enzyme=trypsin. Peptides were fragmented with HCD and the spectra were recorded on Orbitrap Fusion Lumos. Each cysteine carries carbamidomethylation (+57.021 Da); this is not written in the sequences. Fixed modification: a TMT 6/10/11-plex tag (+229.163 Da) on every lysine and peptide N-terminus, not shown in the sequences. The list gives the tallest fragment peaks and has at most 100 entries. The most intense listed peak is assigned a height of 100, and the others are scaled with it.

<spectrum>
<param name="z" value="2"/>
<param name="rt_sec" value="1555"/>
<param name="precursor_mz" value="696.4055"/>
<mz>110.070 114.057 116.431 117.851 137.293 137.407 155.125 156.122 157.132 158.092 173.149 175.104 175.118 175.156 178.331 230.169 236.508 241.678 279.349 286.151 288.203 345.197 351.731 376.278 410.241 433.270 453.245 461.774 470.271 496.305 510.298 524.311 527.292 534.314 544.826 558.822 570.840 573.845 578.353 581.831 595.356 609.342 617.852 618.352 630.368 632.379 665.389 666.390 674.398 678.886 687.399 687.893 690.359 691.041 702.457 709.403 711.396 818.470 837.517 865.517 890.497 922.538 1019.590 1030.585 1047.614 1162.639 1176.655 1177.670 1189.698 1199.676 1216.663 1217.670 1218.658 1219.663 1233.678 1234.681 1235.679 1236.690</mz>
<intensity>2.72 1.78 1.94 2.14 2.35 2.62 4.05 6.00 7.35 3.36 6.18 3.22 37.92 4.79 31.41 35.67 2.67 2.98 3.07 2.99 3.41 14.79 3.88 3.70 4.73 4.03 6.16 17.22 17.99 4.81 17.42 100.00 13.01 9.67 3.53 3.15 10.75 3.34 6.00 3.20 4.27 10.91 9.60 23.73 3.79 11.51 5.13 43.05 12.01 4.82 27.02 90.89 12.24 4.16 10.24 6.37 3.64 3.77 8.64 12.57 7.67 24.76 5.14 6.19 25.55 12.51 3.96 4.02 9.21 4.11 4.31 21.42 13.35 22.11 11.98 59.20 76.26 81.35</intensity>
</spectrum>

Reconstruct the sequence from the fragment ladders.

Converting the precursor at m/z 696.4055 (2+) to neutral mass gives 1390.796 Da.

Reading from the C-terminal end, the y series starts at water plus a proton (19.018):
y1 175.118: +156.100 = R
y(n) 470.271: +295.153 = a stretch of undetermined residues
y(n) 527.292: +57.021 = G
y(n) 690.359: +163.067 = Y
y(n) 1047.614: +357.255 = K(+229.16)
From the last y ion up to MH+: 344.19 = D with the terminal +229.16

The b series is read from the N-terminus and starts from a proton (1.007):
b1 345.197: +344.190 = D with the terminal +229.16
b2 702.457: +357.260 = K(+229.16)
b3 865.517: +163.060 = Y
b4 922.538: +57.021 = G
b5 1019.590: +97.052 = P
Difference between MH+ less water and the last b ion: 354.20 = a stretch of undetermined residues

Joining the ladders at b 1019.590 and y 175.118: 198.10 = a gap that could be P + T

Combined: DKYGP[198.10 Da]R. These steps give only the mass of each gap.

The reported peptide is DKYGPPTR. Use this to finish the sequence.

PT weighs 198.100, for the gap of 198.10.
Whole peptide: calculated 1390.797 Da, measured 1390.796.

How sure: 0.99
Fragment assignments: 175.118 [y1], 470.271 [y4], 527.292 [y5], 690.359 [y6], 1047.614 [y7], 524.311 [y7²⁺], 345.197 [b1], 702.457 [b2], 865.517 [b3], 922.538 [b4], 461.774 [b4²⁺], 1019.590 [b5], 510.298 [b5²⁺], 558.822 [b6²⁺], 609.342 [b7²⁺], 158.092 [y1-NH3], 453.245 [y4-NH3], 1030.585 [y7-NH3], 1199.676 [b7-H2O], 837.517 [a3], 687.399 [p-H2O²⁺], 687.893 [p-NH3²⁺], 578.353 [internal KYG], 230.169 [whole tag]